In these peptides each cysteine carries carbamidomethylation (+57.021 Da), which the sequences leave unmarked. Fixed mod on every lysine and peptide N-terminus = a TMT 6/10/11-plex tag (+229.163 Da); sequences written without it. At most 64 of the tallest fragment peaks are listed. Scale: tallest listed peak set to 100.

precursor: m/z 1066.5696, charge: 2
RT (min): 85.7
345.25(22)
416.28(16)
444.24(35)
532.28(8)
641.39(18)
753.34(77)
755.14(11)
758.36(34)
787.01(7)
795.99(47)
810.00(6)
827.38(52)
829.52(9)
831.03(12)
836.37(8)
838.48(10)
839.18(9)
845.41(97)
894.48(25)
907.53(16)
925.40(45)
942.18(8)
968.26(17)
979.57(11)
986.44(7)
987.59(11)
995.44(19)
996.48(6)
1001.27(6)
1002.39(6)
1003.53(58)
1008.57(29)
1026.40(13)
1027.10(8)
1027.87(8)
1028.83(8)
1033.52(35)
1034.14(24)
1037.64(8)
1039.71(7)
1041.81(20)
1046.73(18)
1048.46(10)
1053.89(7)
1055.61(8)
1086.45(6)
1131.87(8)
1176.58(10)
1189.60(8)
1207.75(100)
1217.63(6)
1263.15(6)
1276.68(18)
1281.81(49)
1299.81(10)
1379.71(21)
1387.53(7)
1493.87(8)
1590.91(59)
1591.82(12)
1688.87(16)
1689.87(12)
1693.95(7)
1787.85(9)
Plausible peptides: {"DVPPDILLDS[Phospho]PERK": "99%"}
Molecular formula: C86[13C]8H157N20[15N]2O31P | Monoisotopic mass: 2131.1332 Da | Precursor mass error: -4.0 ppm | Explained intensity: 64% | Protein match: Nipped-B-like protein (NIPBL, Q6KC79) | Residues the ladder does not order: P4-D5, L8-D9, P11-E12, R13-K14
Labelled peaks: 345.25 -> b1, 416.28 -> a2, 444.24 -> b2, 532.28 -> y2, 641.39 -> y9-H3PO4++, 753.34 -> b5, 758.36 -> y4, 795.99 -> y12-H3PO4++, 827.38 -> y5-H3PO4, 838.48 -> a6, 845.41 -> y12++ or y13-H3PO4++, 894.48 -> y13++, 907.53 -> y5-H2O, 925.40 -> y5, 979.57 -> b7, 1055.61 -> y7-H3PO4, 1189.60 -> b9-H2O, 1207.75 -> b9, 1276.68 -> b10-H3PO4, 1281.81 -> y9-H3PO4, 1379.71 -> y9, 1493.87 -> y11-H3PO4, 1590.91 -> y12-H3PO4, 1591.82 -> y11, 1688.87 -> y12, 1787.85 -> y13

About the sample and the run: Sample organism: Homo sapiens. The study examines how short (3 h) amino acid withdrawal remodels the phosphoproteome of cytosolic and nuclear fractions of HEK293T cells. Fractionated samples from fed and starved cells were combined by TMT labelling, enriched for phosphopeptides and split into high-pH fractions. Sample conditions: strain: HEK293T; material: cells; extract: phosphopeptide enrichment (Fe-NTA); fraction: 4. The digesting enzyme was trypsin. Mass spectrometer Orbitrap Fusion Lumos, fragmentation CID. Fragment m/z values are accurate only to about 0.5.